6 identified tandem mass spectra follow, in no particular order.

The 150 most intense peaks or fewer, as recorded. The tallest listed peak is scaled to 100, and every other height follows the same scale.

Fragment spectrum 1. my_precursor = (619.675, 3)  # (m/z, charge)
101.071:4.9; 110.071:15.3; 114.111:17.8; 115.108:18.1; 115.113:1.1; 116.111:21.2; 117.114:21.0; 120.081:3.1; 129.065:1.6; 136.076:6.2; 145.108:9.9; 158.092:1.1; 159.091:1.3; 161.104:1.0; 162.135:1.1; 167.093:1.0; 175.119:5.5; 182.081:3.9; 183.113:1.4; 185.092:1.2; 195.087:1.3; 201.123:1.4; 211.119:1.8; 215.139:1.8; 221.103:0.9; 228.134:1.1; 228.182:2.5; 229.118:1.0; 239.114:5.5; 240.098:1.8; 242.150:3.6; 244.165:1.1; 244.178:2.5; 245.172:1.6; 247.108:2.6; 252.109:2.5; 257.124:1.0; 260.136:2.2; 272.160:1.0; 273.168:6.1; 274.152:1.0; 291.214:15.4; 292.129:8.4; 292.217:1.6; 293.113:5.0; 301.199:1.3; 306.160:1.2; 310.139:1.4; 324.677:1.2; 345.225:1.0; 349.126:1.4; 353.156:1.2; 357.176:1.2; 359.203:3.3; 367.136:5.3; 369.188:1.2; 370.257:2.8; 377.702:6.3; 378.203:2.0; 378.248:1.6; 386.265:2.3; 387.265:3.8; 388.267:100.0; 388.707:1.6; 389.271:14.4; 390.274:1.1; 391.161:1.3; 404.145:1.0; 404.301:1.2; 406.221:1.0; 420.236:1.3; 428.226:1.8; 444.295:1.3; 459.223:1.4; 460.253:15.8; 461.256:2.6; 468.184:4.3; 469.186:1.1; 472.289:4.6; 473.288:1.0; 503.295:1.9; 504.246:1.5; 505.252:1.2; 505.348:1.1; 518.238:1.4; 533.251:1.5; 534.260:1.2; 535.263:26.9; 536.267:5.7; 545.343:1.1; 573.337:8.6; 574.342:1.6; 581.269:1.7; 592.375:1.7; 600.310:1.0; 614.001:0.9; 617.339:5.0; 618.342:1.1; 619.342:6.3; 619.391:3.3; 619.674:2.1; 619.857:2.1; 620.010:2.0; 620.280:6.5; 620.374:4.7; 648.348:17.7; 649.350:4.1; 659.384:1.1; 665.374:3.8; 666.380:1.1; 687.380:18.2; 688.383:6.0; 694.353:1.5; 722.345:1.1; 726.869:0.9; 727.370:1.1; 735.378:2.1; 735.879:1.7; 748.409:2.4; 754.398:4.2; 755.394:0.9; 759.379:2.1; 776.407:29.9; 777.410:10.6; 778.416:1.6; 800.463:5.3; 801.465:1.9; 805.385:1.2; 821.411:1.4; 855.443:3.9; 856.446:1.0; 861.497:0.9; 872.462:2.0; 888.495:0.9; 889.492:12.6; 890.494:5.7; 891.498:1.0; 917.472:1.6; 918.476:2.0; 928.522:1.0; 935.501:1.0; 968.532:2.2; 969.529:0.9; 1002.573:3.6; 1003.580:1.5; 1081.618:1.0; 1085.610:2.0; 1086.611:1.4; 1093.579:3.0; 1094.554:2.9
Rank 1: [iTRAQ4plex]-QFDIQLLTHNDPK[iTRAQ4plex] - confident
Calculated mass: 1856.0036 Da
Peak labels: 291.21 [y1], 388.27 [y2], 503.30 [y3], 617.34 [y4], 754.40 [y5], 377.70 [y5++], 855.44 [y6], 428.23 [y6++], 968.53 [y7], 1081.62 [y8], 273.17 [b1], 420.24 [b2], 535.26 [b3], 648.35 [b4], 776.41 [b5], 889.49 [b6], 1002.57 [b7], 735.38 [b11++], 370.26 [y2-H2O], 600.31 [y4-NH3], 369.19 [y5-NH3++], 518.24 [b3-NH3], 759.38 [b5-NH3], 872.46 [b6-NH3], 1085.61 [b8-H2O], 726.87 [b11-NH3++], 245.17 [a1], 748.41 [a5], 861.50 [a6], 614.00 [precursor-NH3+++], 619.67 [precursor+++], 201.12 [int(DI-CO)], 211.12 [int(TH-CO)], 215.14 [int(LT)], 221.10 [int(TH-H2O)], 229.12 [int(DI)], 239.11 [int(TH)], 242.15 [int(IQ)], 252.11 [int(HN)], 353.16 [int(THN)], 357.18 [int(DIQ)], 367.14 [int(HND)], 468.18 [int(THND)], 504.25 [int(FDIQ)], 101.07 [imm. Q], 110.07 [imm. H], 120.08 [imm. F], 145.11 [cleaved tag], 114.11 [reporter], 115.11 [reporter], 115.11 [reporter], 116.11 [reporter], 117.11 [reporter], 292.22 [y1 iso1], 378.20 [y5++ iso1], 389.27 [y2 iso1], 390.27 [y2 iso2], 469.19 [int(THND) iso1], 536.27 [b3 iso1], 618.34 [y4 iso1], 620.01 [precursor+++ iso1], 649.35 [b4 iso1], 727.37 [b11-NH3++ iso1], 735.88 [b11++ iso1], 777.41 [b5 iso1], 778.42 [b5 iso2], 856.45 [y6 iso1], 890.49 [b6 iso1], 891.50 [b6 iso2], 969.53 [y7 iso1], 1003.58 [b7 iso1], 1086.61 [b8-H2O iso1]

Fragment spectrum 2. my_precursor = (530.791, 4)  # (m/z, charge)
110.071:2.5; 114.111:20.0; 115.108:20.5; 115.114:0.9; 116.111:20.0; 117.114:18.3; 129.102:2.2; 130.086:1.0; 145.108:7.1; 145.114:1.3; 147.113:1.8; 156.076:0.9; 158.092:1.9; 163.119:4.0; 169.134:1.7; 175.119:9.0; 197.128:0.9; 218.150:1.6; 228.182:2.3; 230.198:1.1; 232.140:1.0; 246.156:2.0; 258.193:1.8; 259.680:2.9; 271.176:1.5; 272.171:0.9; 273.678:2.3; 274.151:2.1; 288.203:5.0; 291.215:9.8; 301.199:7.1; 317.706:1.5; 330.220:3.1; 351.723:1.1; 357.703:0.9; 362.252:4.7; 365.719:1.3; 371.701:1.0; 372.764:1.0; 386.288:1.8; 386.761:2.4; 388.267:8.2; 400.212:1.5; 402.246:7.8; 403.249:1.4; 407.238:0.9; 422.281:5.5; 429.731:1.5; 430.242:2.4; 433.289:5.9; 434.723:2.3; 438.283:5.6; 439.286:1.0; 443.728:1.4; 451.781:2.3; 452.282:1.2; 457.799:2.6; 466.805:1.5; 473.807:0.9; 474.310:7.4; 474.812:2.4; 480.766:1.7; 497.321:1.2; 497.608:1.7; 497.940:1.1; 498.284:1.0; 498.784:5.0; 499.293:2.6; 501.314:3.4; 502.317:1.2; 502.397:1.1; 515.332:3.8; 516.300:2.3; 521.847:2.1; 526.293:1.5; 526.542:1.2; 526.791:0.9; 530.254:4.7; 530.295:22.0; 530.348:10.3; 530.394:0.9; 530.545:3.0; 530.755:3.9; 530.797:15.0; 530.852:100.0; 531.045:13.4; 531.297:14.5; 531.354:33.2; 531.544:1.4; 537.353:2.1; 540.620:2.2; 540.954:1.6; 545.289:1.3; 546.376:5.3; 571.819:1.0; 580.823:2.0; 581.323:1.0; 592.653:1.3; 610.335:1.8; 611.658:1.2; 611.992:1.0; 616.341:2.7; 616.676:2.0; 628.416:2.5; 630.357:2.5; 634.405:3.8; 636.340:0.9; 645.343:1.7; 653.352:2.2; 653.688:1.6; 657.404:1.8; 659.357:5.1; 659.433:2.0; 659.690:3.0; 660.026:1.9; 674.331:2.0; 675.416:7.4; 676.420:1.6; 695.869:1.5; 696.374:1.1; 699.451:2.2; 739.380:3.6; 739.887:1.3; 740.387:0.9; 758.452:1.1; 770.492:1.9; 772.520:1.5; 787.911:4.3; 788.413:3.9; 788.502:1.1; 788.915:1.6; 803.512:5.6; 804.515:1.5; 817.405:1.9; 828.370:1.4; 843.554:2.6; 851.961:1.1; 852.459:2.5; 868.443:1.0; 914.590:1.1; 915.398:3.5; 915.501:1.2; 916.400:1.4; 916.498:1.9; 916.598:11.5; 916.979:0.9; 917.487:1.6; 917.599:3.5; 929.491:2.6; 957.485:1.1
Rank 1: [iTRAQ4plex]-EK[iTRAQ4plex]PSTEEEK[iTRAQ4plex]EVGGLR - confident
Calculated mass: 2119.1486 Da
Peak labels: 175.12 [y1], 288.20 [y2], 402.25 [y4], 501.31 [y5], 630.36 [y6], 451.78 [y7++], 516.30 [y8++], 580.82 [y9++], 645.34 [y10++], 695.87 [y11++], 739.38 [y12++], 787.91 [y13++], 616.34 [y14+++], 274.15 [b1], 273.68 [b2++], 365.72 [b4++], 480.77 [b6++], 545.29 [b7++], 497.61 [b9+++], 540.62 [b10+++], 592.65 [b12+++], 916.98 [b13++], 611.66 [b13+++], 158.09 [y1-NH3], 271.18 [y2-NH3], 571.82 [y9-H2O++], 636.34 [y10-H2O++], 915.50 [y14-NH3++], 407.24 [b5-H2O++], 246.16 [a1], 526.29 [precursor-H2O++++], 526.54 [precursor-NH3++++], 530.80 [precursor++++], 145.11 [cleaved tag], 114.11 [reporter], 115.11 [reporter], 115.11 [reporter], 116.11 [reporter], 117.11 [reporter], 403.25 [y4 iso1], 452.28 [y7++ iso1], 497.94 [b9+++ iso1], 502.32 [y5 iso1], 526.79 [precursor-NH3++++ iso1], 531.05 [precursor++++ iso1], 531.30 [precursor++++ iso2], 531.54 [precursor++++ iso3], 540.95 [b10+++ iso1], 581.32 [y9++ iso1], 611.99 [b13+++ iso1], 616.68 [y14+++ iso1], 696.37 [y11++ iso1], 739.89 [y12++ iso1], 740.39 [y12++ iso2], 788.41 [y13++ iso1], 788.92 [y13++ iso2], 917.49 [b13++ iso1]

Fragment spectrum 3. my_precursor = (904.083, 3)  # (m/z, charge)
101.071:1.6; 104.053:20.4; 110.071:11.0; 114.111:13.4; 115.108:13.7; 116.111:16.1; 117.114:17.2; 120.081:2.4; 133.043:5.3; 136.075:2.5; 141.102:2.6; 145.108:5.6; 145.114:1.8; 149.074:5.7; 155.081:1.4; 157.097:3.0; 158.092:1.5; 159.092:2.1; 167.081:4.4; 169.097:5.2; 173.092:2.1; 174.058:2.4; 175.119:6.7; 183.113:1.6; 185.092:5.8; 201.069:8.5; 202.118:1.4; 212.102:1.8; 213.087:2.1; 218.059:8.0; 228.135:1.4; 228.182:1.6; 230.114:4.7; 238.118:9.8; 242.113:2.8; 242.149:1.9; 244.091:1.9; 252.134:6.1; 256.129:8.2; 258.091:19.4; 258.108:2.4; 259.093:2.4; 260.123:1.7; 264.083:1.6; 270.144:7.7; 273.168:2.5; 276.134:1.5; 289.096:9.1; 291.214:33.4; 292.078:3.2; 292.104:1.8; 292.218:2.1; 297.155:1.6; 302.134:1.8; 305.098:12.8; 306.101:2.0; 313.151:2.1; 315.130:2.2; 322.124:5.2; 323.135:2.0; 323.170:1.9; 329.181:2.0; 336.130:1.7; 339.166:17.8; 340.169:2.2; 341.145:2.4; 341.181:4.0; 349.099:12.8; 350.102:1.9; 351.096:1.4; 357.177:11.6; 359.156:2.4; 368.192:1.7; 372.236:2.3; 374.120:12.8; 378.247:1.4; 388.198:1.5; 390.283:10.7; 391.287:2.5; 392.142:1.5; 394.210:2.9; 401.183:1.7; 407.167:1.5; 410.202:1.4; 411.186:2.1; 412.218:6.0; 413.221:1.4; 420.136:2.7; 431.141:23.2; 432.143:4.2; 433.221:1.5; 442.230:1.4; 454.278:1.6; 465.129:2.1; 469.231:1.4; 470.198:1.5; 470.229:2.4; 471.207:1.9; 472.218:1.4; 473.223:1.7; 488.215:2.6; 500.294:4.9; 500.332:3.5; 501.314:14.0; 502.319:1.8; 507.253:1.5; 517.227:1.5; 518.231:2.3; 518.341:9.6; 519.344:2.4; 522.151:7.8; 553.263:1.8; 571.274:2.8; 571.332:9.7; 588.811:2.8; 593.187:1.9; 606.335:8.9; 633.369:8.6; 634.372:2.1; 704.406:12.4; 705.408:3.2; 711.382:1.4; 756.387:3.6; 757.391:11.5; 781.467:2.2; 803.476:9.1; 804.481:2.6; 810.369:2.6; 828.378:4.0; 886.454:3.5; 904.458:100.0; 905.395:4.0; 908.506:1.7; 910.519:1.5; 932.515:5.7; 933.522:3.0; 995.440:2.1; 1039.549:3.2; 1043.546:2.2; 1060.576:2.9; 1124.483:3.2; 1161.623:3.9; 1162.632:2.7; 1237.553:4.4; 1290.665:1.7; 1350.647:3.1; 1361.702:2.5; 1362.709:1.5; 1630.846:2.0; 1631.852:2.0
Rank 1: [Acetyl]-MMC[Carbamidomethyl]GAPSATMPATAETQEVADQVK[iTRAQ4plex] - confident
Calculated mass: 2709.2240 Da
Peak labels: 291.21 [y1], 390.28 [y2], 518.34 [y3], 633.37 [y4], 704.41 [y5], 803.48 [y6], 932.52 [y7], 1060.58 [y8], 1161.62 [y9], 1290.67 [y10], 1361.70 [y11], 1630.85 [y14], 174.06 [b1], 305.10 [b2], 465.13 [b3], 522.15 [b4], 593.19 [b5], 500.33 [y3-H2O], 501.31 [y3-NH3], 1043.55 [y8-NH3], 238.12 [int(APS-H2O)], 242.11 [int(SAT-H2O)], 252.13 [int(PAT-H2O)], 256.13 [int(APS)], 260.12 [int(SAT)], 270.14 [int(PAT)], 289.10 [int(C[Carbamidomethyl]GA)], 302.13 [int(TAE)], 313.15 [int(GAPS)], 315.13 [int(ADQ)], 339.17 [int(QEV-H2O)], 341.15 [int(ETQ-H2O)], 341.18 [int(PATA)], 349.10 [int(MC[Carbamidomethyl]G)], 357.18 [int(QEV)], 359.16 [int(ETQ)], 401.18 [int(ATMP)], 420.14 [int(MC[Carbamidomethyl]GA)], 488.22 [int(PSATM)], 571.27 [int(PATAET)], 101.07 [imm. Q], 104.05 [imm. M], 133.04 [imm. C(cam)], 145.11 [cleaved tag], 114.11 [reporter], 115.11 [reporter], 116.11 [reporter], 117.11 [reporter], 292.22 [y1 iso1], 306.10 [b2 iso1], 340.17 [int(QEV-H2O) iso1], 350.10 [int(MC[Carbamidomethyl]G) iso1], 391.29 [y2 iso1], 502.32 [y3-NH3 iso1], 519.34 [y3 iso1], 634.37 [y4 iso1], 705.41 [y5 iso1], 804.48 [y6 iso1], 933.52 [y7 iso1], 1162.63 [y9 iso1], 1362.71 [y11 iso1], 1631.85 [y14 iso1]

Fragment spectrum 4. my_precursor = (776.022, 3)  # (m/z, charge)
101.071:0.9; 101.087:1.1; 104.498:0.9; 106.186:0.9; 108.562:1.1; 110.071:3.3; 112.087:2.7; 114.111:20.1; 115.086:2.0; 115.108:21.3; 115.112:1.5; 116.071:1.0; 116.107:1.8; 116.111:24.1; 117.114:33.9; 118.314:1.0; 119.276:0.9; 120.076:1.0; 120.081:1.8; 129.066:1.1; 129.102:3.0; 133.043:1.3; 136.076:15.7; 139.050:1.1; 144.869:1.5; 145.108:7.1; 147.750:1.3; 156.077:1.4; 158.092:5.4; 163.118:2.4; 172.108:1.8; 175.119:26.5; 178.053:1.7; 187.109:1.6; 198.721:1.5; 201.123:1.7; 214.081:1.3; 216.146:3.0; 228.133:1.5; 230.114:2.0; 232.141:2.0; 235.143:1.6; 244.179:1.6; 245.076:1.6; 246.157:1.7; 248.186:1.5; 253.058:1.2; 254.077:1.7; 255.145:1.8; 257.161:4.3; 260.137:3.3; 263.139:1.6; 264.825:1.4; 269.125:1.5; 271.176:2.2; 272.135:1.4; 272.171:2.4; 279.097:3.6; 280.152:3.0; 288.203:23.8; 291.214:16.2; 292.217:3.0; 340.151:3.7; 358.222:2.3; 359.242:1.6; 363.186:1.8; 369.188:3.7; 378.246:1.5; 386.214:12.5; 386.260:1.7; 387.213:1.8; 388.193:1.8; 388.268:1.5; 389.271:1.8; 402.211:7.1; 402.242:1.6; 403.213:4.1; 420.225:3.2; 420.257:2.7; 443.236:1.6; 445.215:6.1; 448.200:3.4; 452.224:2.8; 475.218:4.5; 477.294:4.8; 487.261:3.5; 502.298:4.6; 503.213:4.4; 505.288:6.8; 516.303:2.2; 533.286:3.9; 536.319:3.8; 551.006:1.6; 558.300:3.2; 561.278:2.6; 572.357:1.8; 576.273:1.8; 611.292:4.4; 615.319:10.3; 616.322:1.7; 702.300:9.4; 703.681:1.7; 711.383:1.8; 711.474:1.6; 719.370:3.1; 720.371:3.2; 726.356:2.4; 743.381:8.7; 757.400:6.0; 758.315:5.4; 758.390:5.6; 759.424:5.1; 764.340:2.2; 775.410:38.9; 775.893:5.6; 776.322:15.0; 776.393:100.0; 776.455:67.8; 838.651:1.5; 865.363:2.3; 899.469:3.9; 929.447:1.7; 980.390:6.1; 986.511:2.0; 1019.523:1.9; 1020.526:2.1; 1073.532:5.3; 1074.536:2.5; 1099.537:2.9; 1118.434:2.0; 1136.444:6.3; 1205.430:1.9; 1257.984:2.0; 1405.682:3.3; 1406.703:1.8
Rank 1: [iTRAQ4plex]-DQGPC[Carbamidomethyl]YDSSVSSGVQGATPGGR - confident
Calculated mass: 2325.0413 Da
Peak labels: 175.12 [y1], 232.14 [y2], 386.21 [y4], 487.26 [y5], 558.30 [y6], 615.32 [y7], 743.38 [y8], 899.47 [y10], 986.51 [y11], 1073.53 [y12], 260.14 [b1], 388.19 [b2], 445.22 [b3], 702.30 [b5], 865.36 [b6], 980.39 [b7], 158.09 [y1-NH3], 272.14 [y3-NH3], 369.19 [y4-NH3], 726.36 [y8-NH3], 363.19 [y8-H2O++], 1136.44 [b9-H2O], 230.11 [int(GAT)], 101.07 [imm. Q], 112.09 [imm. R-NH3], 133.04 [imm. C(cam)], 136.08 [imm. Y], 145.11 [cleaved tag], 114.11 [reporter], 115.11 [reporter], 115.11 [reporter], 116.11 [reporter], 116.11 [reporter], 117.11 [reporter], 616.32 [y7 iso1], 1074.54 [y12 iso1]

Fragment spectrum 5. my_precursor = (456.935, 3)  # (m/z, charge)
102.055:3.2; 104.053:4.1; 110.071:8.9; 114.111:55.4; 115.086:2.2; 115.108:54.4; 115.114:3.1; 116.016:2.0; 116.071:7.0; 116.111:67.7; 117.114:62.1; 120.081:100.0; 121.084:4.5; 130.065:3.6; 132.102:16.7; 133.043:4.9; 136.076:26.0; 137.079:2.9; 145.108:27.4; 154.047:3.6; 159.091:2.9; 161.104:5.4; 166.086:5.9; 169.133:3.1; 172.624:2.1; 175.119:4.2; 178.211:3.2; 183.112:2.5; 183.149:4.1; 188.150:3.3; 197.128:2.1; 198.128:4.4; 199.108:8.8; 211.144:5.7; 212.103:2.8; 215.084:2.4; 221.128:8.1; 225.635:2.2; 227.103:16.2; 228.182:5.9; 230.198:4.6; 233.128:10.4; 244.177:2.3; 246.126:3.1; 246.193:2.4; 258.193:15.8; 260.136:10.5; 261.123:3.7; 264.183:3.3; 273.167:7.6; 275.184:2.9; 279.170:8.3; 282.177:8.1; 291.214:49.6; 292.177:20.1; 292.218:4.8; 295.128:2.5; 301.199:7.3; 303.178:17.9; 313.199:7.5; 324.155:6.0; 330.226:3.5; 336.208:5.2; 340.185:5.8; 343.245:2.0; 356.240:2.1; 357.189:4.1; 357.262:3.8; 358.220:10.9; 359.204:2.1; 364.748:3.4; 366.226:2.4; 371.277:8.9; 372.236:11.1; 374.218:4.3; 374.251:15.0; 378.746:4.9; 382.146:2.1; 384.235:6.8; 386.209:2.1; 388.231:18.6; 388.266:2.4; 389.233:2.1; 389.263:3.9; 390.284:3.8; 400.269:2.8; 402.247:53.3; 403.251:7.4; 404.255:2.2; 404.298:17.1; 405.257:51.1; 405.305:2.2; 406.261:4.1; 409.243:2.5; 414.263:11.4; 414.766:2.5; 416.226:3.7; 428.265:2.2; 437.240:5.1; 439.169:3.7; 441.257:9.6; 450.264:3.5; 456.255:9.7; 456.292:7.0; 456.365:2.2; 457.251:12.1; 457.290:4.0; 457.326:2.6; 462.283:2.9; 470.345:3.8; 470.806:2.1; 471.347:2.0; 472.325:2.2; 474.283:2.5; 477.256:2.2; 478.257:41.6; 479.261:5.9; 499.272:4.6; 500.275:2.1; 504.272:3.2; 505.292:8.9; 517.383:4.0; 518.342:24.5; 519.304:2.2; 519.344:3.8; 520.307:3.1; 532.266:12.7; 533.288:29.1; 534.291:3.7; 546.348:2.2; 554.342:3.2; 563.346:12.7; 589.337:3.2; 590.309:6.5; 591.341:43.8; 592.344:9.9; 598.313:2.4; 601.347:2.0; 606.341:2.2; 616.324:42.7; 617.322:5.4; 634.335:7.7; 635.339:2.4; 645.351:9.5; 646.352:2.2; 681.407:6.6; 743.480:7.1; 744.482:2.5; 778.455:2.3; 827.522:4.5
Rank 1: [iTRAQ4plex]-FWIPYINK[iTRAQ4plex] - confident
Calculated mass: 1367.7845 Da
Peak labels: 291.21 [y1], 405.26 [y2], 518.34 [y3], 681.41 [y4], 778.46 [y5], 292.18 [b1], 478.26 [b2], 591.34 [b3], 388.23 [y2-NH3], 264.18 [a1], 450.26 [a2], 563.35 [a3], 120.08 [imm. F], 136.08 [imm. Y], 159.09 [imm. W], 145.11 [cleaved tag], 114.11 [reporter], 115.11 [reporter], 115.11 [reporter], 116.11 [reporter], 117.11 [reporter], 121.08 [imm. F iso1], 137.08 [imm. Y iso1], 292.22 [y1 iso1], 389.23 [y2-NH3 iso1], 406.26 [y2 iso1], 479.26 [b2 iso1], 519.34 [y3 iso1], 592.34 [b3 iso1]

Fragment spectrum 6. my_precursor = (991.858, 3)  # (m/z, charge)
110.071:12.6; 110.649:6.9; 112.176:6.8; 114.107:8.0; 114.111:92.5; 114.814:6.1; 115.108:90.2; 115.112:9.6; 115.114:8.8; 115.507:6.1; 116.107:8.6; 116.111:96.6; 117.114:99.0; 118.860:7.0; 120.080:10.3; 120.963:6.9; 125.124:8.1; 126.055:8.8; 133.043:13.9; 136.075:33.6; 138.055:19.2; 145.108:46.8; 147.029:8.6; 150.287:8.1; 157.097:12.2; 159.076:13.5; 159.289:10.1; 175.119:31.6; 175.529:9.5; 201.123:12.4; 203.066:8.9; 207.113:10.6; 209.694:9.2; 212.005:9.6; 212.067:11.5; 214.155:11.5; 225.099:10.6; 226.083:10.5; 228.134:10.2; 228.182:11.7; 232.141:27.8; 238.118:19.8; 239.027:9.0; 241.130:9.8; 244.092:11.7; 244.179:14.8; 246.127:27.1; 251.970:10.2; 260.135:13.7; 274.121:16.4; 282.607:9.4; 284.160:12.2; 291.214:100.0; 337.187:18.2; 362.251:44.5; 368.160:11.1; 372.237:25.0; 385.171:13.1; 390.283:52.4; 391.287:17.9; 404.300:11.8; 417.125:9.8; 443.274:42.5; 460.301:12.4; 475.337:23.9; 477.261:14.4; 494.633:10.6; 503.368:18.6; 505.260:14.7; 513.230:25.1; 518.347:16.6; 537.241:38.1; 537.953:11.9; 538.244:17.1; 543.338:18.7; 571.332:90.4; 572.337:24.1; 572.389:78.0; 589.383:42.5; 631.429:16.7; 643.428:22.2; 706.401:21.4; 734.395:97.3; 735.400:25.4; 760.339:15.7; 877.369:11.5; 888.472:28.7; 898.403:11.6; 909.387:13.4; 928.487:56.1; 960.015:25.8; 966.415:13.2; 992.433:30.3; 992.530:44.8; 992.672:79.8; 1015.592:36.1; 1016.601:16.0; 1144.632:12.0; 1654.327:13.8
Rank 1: [iTRAQ4plex]-VQAQYPGIC[Carbamidomethyl]INNEVVEPSAEQIVK[iTRAQ4plex] - confident
Calculated mass: 2972.5521 Da
Peak labels: 291.21 [y1], 390.28 [y2], 503.37 [y3], 631.43 [y4], 1015.59 [y8], 1144.63 [y9], 244.18 [b1], 372.24 [b2], 443.27 [b3], 571.33 [b4], 734.40 [b5], 888.47 [b7], 543.34 [a4], 706.40 [a5], 385.17 [int(EPSA)], 513.23 [int(PSAEQ)], 133.04 [imm. C(cam)], 136.08 [imm. Y], 145.11 [cleaved tag], 114.11 [reporter], 114.11 [reporter], 115.11 [reporter], 115.11 [reporter], 115.11 [reporter], 116.11 [reporter], 116.11 [reporter], 117.11 [reporter], 391.29 [y2 iso1], 572.34 [b4 iso1], 735.40 [b5 iso1], 1016.60 [y8 iso1]

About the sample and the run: The specimen is from Mus musculus. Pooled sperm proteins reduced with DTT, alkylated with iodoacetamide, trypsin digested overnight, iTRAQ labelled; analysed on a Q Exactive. Recorded for this sample: material: sperm; itraq mix: Cmtm4 knockout and wild type. For digestion, trypsin was used. Data acquired on Q Exactive.